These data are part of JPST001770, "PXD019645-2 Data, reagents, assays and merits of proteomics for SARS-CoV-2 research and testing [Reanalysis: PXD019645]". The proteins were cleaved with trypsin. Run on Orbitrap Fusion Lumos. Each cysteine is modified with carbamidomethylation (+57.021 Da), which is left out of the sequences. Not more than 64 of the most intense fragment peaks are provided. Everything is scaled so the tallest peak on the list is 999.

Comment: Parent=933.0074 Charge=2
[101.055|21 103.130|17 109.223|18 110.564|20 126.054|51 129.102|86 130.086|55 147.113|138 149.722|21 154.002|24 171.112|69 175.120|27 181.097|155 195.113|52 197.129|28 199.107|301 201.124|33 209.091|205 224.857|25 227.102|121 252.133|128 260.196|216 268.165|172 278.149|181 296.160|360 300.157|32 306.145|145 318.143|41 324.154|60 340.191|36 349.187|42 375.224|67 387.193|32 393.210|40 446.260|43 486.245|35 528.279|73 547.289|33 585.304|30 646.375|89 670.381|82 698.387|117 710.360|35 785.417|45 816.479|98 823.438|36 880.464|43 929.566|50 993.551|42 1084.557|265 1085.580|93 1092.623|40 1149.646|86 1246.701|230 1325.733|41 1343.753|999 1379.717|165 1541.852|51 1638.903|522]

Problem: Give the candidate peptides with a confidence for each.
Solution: EPPPTPPGYLGISLADLK
ID confidence: 0.99

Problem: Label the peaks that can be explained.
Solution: y1 (147.11), y2 (260.20), y3 (375.22), y4 (446.26), y6 (646.38), y8 (816.48), y9 (929.57), y10 (1092.62), y11 (1149.65), y12 (1246.70), y13 (1343.75), y15 (1541.85), y16 (1638.90), b2 (227.10), b3 (324.15), y1-18 (129.10), y1-17 (130.09), y13-18 (1325.73), b2-18 (209.09), b3-18 (306.15), a2 (199.11), a3 (296.16), LG internal (171.11), PP internal (195.11), IS internal (201.12), PPG internal (252.13), LAD internal (300.16), PGY internal (318.14), PPPT internal (393.21), PPGYL internal (528.28), PPTPPG internal (547.29), PPGYLG internal (585.30)

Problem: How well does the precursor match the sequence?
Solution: The error is +1.1 ppm relative to the theoretical m/z of 933.0064.

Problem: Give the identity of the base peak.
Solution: That's y13 at m/z 1343.753, in other words the last 13 residues (PPGYLGISLADLK), charge 1+.